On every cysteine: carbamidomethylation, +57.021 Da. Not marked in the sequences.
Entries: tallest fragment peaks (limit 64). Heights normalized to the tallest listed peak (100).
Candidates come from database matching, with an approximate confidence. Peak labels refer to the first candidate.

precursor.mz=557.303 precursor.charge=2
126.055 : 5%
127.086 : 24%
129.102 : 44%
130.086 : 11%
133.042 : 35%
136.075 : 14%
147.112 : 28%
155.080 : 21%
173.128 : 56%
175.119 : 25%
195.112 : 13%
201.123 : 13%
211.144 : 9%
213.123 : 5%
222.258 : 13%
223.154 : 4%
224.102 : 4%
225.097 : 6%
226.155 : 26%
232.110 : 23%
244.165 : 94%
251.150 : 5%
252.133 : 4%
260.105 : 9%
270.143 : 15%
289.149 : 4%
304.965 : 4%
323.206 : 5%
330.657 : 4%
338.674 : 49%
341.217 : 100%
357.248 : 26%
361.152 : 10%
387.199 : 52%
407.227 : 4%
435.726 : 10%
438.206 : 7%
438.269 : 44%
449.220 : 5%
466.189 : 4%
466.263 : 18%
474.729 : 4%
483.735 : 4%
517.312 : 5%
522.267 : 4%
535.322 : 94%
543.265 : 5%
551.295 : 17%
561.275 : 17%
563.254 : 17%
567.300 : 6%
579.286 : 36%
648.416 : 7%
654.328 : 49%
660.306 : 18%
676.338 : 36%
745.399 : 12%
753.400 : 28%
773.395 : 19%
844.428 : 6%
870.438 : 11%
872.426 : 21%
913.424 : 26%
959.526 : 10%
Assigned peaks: 147.11 -> y1 +K; 244.17 -> y2 +P; 341.22 -> y3 +P; 438.27 -> y4 +P; 535.32 -> y5 +P; 959.53 -> y9; 155.08 -> b2 +GP; 579.29 -> b6; 676.34 -> b7 +P; 338.67 -> b7^2+; 773.40 -> b8 +P; 387.20 -> b8^2+; 870.44 -> b9 +P; 435.73 -> b9^2+; 129.10 -> y1-H2O; 130.09 -> y1-NH3; 226.16 -> y2-H2O; 323.21 -> y3-H2O; 224.10 -> b3-H2O; 561.28 -> b6-H2O; 127.09 -> a2; 551.30 -> a6; 745.40 -> a8; 195.11 -> PP internal; 211.14 -> LP internal; 223.15 -> HL-CO internal; 225.10 -> SH internal; 251.15 -> HL internal; 522.27 -> PSSHL internal
Peptide: GPSSHLPPPPK, probability 99%
Mods: none | Theoretical neutral mass: 1112.5978 Da | Share of listed intensity explained: 62% | Backbone bonds with an ion: 6 of 10 | Species: Mus musculus | Order taken from the database: G1-P2, S3-L6

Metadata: The sample derives from Mus musculus. Sample details: material: male germ cells; fraction: fraction 3. Proteins were digested with trypsin. The instrument was Q Exactive HF, and the fragmentation method was HCD.